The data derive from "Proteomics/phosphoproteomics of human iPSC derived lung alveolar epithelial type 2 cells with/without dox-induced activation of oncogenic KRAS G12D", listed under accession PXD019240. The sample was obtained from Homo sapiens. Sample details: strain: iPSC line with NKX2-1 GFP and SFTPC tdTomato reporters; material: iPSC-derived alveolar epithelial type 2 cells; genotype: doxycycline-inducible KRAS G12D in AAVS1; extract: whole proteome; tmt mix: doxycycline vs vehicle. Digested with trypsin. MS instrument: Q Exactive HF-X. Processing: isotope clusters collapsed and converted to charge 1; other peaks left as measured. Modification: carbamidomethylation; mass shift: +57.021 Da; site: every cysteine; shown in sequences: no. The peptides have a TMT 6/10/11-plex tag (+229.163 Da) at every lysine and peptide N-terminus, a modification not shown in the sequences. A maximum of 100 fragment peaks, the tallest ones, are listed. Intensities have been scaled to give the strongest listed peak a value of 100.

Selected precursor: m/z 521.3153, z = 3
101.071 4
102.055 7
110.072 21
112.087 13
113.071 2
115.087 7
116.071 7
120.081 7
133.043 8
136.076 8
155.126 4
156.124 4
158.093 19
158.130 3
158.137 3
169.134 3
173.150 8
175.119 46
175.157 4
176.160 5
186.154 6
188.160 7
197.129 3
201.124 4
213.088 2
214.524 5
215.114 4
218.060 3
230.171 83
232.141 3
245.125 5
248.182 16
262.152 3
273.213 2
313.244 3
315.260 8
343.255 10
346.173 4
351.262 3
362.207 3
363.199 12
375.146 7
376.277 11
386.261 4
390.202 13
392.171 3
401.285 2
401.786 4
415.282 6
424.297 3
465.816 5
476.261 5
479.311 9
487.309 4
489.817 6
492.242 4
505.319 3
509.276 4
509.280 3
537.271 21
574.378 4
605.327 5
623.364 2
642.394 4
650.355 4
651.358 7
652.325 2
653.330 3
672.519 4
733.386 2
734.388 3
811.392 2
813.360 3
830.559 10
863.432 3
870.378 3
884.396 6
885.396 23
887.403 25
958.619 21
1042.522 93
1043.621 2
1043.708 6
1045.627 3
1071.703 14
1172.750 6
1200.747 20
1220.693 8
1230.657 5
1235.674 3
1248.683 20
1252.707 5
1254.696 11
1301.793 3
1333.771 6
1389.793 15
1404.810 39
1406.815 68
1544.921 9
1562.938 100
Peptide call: LKEQLETSR
Confidence: 90%
Chemical formula: C62[13C]8H122N16[15N]2O21 | Species: Homo sapiens | Precursor neutral mass: 1560.924 Da
Assigned peaks: {"y1": 175.12, "y2": 262.15, "y3": 363.20, "y4": 492.24, "y5": 605.33, "y6": 733.39, "b1": 343.26, "b3++": 415.28, "b4++": 479.31, "y1-NH3": 158.09, "y2-NH3": 245.13, "y3-NH3": 346.17, "a1": 315.26, "a2": 672.52, "immonium Q": 101.07, "immonium E": 102.06, "immonium R-NH3": 112.09, "cleaved tag": 230.17}